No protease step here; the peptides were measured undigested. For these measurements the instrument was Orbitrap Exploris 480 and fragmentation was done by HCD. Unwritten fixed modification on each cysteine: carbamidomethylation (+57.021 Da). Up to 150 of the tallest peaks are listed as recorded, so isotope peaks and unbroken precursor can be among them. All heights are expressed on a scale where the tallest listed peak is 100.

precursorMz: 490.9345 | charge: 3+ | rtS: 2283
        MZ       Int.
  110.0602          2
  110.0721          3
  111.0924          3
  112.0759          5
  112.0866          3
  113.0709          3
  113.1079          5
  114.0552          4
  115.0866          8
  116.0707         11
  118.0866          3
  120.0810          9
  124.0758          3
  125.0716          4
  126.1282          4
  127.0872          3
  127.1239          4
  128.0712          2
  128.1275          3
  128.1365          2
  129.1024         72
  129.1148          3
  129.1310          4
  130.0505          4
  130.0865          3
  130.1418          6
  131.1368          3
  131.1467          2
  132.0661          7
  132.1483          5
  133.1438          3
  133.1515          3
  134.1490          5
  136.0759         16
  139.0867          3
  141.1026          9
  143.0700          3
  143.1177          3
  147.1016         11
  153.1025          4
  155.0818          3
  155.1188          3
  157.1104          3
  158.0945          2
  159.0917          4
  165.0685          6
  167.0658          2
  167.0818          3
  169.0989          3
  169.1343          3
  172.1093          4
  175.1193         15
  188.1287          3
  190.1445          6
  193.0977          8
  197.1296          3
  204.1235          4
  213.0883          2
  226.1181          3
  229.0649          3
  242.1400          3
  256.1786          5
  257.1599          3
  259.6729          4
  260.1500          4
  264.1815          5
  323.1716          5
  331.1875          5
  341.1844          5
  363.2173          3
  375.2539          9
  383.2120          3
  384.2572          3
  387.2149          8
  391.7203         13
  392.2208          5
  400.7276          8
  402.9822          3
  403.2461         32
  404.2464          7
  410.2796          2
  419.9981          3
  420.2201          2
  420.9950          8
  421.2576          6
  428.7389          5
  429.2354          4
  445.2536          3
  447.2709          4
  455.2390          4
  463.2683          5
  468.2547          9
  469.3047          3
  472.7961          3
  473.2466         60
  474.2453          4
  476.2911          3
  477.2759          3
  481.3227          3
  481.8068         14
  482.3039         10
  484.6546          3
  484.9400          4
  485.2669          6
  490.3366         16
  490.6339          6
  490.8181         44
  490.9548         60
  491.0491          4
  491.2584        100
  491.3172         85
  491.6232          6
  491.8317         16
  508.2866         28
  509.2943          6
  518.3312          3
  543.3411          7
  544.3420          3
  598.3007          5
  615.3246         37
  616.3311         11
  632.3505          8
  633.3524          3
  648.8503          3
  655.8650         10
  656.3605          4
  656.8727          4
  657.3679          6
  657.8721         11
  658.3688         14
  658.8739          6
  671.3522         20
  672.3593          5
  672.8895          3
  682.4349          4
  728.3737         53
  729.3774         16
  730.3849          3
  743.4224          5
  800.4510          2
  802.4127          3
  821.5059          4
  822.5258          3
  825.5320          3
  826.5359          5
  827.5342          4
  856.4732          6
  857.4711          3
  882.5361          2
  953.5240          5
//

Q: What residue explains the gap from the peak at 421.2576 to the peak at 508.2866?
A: Here the gap is 87.0290, a match for serine (S) with its residue mass of 87.0320.

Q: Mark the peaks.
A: y1 +R at 175.1193, y3 +FV at 421.2576, y4 +S at 508.2866, y5 +Y at 671.3522, y6 +G at 728.3737, y7 +K at 856.4732, y7++ at 428.7389, b2 +RV at 256.1786, b3 +F at 403.2461, b5 +PD at 615.3246, b6 +K at 743.4224, b7 +G at 800.4510, b7++ at 400.7276, b11++ at 648.8503, y1-H2O at 157.1104, y1-NH3 at 158.0945, y2-NH3 at 257.1599, y7-NH3++ at 420.2201, b2-NH3++ at 120.0810, b4-NH3++ at 242.1400, b5-NH3 at 598.3007, b7-H2O++ at 391.7203, b8-H2O++ at 473.2466, a1 at 129.1148, a3 at 375.2539, int. PD at 213.0883, int. PDK at 341.1844, imm R-NH3 at 112.0866, imm Y at 136.0759, b7-H2O++ isotope at 392.2208, b3 isotope at 404.2464, y4 isotope at 509.2943, b5 isotope at 616.3311, y5 isotope at 672.3593, y6 isotope at 729.3774, y6 2nd isotope at 730.3849, y7 isotope at 857.4711

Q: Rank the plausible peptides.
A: {"RVFPDKGYSFVR": 0.99}

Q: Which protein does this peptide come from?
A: Cytotoxic granule associated RNA binding protein TIA1 (TIA1, P31483), residues 244 to 255.

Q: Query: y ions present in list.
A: y1, y3, y4, y5, y6 and y7.

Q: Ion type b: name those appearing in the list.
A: b2, b3, b5, b6, b7 and b11.

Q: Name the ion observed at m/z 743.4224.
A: Identity of m/z 743.4224: b6 - the first 6 residues (RVFPDK), charge 1+.